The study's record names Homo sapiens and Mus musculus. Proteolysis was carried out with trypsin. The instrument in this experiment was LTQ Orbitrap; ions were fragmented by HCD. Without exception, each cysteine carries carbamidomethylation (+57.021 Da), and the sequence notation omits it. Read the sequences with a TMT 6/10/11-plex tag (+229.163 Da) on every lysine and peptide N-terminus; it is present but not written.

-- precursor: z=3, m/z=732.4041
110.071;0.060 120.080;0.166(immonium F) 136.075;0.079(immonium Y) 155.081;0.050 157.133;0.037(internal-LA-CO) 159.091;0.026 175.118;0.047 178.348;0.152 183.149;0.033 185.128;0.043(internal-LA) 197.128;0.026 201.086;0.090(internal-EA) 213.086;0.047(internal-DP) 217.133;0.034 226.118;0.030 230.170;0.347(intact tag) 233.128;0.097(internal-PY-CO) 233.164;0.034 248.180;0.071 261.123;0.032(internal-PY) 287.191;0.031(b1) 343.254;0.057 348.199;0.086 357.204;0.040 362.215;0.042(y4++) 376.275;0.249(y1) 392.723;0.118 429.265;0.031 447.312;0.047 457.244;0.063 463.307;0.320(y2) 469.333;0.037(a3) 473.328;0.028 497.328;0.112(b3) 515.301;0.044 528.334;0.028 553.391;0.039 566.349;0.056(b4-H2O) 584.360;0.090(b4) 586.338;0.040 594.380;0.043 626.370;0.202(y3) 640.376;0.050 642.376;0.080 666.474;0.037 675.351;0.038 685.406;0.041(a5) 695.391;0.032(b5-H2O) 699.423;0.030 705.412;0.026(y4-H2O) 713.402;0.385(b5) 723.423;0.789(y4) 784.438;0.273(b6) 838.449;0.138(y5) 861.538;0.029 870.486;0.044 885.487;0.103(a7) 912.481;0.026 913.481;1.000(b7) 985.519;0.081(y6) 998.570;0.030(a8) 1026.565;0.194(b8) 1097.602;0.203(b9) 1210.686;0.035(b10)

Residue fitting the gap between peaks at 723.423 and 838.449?
It works out to 115.026, which fits aspartate (D) (residue mass 115.027).

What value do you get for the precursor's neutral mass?
Result 2194.190 Da; calc: (m/z − 1.00728) × 3.

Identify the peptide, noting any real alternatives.
GPLSEAELALFDPYSK
Confidence: 99%

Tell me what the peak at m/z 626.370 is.
Peak at m/z 626.370, assigned y3: the last 3 residues (YSK), charge 1+.